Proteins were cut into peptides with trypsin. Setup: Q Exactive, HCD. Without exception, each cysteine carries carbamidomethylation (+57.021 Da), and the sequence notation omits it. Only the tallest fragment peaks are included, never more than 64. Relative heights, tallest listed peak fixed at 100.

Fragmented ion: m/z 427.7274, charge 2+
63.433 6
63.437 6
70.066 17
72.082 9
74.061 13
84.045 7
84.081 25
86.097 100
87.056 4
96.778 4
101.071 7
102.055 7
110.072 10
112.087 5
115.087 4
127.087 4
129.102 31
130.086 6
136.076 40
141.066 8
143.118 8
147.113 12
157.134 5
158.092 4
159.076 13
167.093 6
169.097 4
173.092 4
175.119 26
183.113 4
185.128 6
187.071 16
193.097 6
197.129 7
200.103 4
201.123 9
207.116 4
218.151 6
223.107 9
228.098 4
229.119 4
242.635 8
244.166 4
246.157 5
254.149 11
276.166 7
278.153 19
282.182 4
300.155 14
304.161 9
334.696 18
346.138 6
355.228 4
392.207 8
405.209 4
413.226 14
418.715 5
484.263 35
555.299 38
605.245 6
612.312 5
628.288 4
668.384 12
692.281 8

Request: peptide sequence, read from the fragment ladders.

The precursor has m/z 427.7274 and charge 2+, which gives a neutral mass of 853.440 Da.

y-ion series, C-terminus onward, starting at 19.018 (water plus a proton):
y1 175.119: +156.101 = R
y2 276.166: +101.047 = T
y3 413.226: +137.060 = H
y4 484.263: +71.037 = A
y5 555.299: +71.036 = A
y6 668.384: +113.085 = L/I
From the last y ion up to MH+: 186.06 = a gap (could be W, or A + D, or E + G, in either order)

b series | from N-terminus | start H+ (1.007):
b ion 187.071: +186.064 = a gap (could be W, or A + D, or E + G, in either order)
b ion 300.155: +113.084 = L/I

These steps get as far as <186.064>LAAHTR, leaving the gaps open. I and L are not distinguished.

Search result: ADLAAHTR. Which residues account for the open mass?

186.064: AD, 186.064 by calculation
Calculated mass 853.441 Da; observed 853.440 Da.

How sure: confident
Peak assignments: 74.061 [imm. T]; 86.097 [imm. L/I]; 110.072 [imm. H]; 112.087 [imm. R-NH3]; 157.134 [internal LA-CO]; 158.092 [y1-NH3]; 159.076 [a2]; 175.119 [y1]; 185.128 [internal LA]; 187.071 [b2]; 201.123 [internal DL-CO]; 229.119 [internal DL]; 242.635 [y4++]; 276.166 [y2]; 278.153 [y5++]; 300.155 [b3]; 334.696 [y6++]; 392.207 [y7++]; 413.226 [y3]; 484.263 [y4]; 555.299 [y5]; 668.384 [y6]